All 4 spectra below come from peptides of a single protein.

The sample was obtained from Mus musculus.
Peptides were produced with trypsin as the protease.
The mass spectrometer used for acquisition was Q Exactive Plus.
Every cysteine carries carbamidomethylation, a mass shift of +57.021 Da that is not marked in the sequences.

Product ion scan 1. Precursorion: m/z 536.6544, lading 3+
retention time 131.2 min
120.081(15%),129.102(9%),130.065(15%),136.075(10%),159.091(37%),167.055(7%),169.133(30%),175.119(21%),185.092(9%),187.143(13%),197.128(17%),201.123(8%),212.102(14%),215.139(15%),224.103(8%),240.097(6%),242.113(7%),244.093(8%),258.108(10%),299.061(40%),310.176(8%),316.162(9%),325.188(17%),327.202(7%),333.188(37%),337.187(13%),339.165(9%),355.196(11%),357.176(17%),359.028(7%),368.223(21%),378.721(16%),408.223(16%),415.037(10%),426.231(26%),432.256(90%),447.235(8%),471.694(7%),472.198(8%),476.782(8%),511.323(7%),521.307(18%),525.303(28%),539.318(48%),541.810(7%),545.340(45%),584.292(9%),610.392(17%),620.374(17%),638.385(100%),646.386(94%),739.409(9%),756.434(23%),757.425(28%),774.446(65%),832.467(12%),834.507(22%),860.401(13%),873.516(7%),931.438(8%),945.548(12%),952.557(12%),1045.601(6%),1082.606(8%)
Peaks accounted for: {"y1": 175.119, "y3": 333.188, "y4": 432.256, "y5": 545.340, "y6": 646.386, "y7": 774.446, "y8": 873.516, "b2": 197.128, "b6": 525.303, "b7": 638.385, "b9": 834.507, "y3-NH3": 316.162, "y7-H2O": 756.434, "y7-NH3": 757.425, "y7-H2O++": 378.721, "y9-H2O": 952.557, "y9-H2O++": 476.782, "b7-H2O": 620.374, "b11-H2O": 1045.601, "a2": 169.133, "a7": 610.392, "internal-TL-CO": 187.143, "internal-SI": 201.123, "internal-TL": 215.139, "internal-PGS-H2O": 224.103, "internal-PGS": 242.113, "internal-PVQ": 325.188, "internal-PGSI": 355.196, "internal-PVQT": 426.231, "internal-PVQTL": 539.318}
Peptide: VPGSIALPVQTLVSAR - 99%

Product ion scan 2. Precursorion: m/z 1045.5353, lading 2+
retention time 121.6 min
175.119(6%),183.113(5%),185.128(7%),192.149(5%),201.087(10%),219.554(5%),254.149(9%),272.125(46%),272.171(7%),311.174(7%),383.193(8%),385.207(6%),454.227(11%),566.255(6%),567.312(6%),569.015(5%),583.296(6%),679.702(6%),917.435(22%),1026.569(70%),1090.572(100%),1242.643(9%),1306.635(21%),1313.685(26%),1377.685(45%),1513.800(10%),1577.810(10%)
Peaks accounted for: {"y1": 175.119, "y2": 272.171, "y9": 1090.572, "y11": 1306.635, "y12": 1377.685, "y14": 1577.810, "b2": 201.087, "b3": 272.125, "b4": 385.207, "y9-CH4SO": 1026.569, "y11-CH4SO": 1242.643, "y12-CH4SO": 1313.685, "y14-CH4SO": 1513.800, "internal-AL": 185.128, "internal-DPGL": 383.193}
Peptide: AEALQSIATDPGLYQM(ox)LPR - 99%

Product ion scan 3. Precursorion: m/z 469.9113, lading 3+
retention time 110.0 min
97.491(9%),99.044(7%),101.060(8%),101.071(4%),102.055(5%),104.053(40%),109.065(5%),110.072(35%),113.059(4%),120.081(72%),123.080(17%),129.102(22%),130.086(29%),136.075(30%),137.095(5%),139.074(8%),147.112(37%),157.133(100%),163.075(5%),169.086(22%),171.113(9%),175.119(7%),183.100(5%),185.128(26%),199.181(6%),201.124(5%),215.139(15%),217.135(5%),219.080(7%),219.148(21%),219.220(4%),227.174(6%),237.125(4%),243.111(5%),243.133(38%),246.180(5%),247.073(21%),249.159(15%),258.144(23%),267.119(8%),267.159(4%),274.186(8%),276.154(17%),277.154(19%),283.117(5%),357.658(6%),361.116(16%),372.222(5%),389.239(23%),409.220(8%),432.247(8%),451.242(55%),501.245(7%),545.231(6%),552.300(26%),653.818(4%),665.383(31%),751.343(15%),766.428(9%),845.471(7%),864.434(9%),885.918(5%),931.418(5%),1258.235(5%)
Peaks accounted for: {"y1": 147.112, "y2": 276.154, "y3": 389.239, "y4": 552.300, "y5": 665.383, "y6": 766.428, "y7++": 432.247, "b2": 185.128, "b5": 545.231, "y1-H2O": 129.102, "y1-NH3": 130.086, "y2-H2O": 258.144, "y7-H2O": 845.471, "a2": 157.133, "internal-TL": 215.139, "internal-MD-CO": 219.080, "internal-LE": 243.133, "internal-MD": 247.073, "internal-LY-CO": 249.159, "internal-LY": 277.154, "internal-MDN": 361.116, "immonium E": 102.055, "immonium M": 104.053, "immonium Y": 136.075}
Peptide: ALMDNPTLYLEK - 99%

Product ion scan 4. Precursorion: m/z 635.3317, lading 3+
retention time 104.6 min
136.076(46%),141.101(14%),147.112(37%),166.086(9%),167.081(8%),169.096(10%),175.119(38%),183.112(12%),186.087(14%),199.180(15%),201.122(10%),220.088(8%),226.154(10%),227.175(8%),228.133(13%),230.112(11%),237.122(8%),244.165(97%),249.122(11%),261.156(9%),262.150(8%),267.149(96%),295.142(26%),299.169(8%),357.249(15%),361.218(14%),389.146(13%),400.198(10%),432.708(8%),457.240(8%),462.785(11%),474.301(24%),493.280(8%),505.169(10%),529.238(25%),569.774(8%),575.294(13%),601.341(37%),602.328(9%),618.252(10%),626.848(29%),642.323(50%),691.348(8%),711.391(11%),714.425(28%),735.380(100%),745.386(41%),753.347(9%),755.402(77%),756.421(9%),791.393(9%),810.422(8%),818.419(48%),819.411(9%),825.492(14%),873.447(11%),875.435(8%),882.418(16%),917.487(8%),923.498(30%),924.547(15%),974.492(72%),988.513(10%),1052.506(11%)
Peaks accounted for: {"y1": 175.119, "y2": 262.150, "y3": 361.218, "y4": 474.301, "y6": 735.380, "y7": 882.418, "y9": 1052.506, "y10++": 575.294, "b3": 400.198, "b4": 529.238, "b5": 642.323, "b6": 755.402, "b8": 923.498, "y7-CH4SO": 818.419, "y7-H2O++": 432.708, "y8-CH4SO": 917.487, "internal-HELI": 493.280, "immonium Y": 136.076}
Peptide: YVHELIPAVM(ox)TCIVSR - 99%

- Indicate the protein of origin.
  Transcription initiation factor TFIID subunit 6 (Taf6, Q62311).

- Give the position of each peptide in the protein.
  AEALQSIATDPGLYQMLPR (240-258), ALMDNPTLYLEK (288-299), YVHELIPAVMTCIVSR (300-315), VPGSIALPVQTLVSAR (509-524).

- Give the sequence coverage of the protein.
  63 of 678 residues (9%).